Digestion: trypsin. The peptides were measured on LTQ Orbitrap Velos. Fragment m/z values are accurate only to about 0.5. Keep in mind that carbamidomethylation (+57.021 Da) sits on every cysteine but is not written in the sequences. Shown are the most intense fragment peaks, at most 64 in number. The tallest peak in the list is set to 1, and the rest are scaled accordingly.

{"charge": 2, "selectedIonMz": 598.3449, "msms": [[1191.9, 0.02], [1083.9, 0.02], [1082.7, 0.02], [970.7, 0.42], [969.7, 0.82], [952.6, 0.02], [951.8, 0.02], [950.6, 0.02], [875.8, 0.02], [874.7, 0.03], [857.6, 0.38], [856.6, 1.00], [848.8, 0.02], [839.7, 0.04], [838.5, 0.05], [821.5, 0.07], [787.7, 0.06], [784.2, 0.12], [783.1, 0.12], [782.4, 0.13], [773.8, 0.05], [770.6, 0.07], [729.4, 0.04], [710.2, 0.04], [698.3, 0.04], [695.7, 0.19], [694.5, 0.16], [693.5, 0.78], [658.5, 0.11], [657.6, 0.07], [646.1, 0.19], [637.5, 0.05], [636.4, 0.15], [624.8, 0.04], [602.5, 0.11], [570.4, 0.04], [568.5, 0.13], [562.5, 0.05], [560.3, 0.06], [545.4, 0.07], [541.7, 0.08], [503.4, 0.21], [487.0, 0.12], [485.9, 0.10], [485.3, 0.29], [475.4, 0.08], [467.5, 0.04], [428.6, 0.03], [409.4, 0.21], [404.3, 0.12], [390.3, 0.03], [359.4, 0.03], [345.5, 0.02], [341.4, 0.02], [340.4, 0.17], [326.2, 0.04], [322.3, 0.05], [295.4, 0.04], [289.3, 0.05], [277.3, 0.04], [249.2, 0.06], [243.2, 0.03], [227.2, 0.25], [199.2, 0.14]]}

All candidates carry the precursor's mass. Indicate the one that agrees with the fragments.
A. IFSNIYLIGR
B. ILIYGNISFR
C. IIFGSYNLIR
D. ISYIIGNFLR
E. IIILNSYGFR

Choose B, ILIYGNISFR. b and y ions with a match: 4 for A, 16 for B, 5 for C, 2 for D and 10 for E.

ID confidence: confident, 99%
Interpreted peaks: 409.4 is y3+ | 636.4 is y5+ | 693.5 is y6+ | 856.6 is y7+ | 969.7 is y8+ | 1082.7 is y9+ | 227.2 is b2+ | 340.4 is b3+ | 503.4 is b4+ | 560.3 is b5+ | 787.7 is b7+ | 874.7 is b8+ | 838.5 is y7-H2O+ | 951.8 is y8-H2O+ | 657.6 is b6-NH3+ | 770.6 is b7-NH3+ | 199.2 is a2+ | 475.4 is a4+ | 485.3 is y8++ or b4-H2O+ | 637.5 is y5+ isotope | 694.5 is y6+ isotope | 857.6 is y7+ isotope | 970.7 is y8+ isotope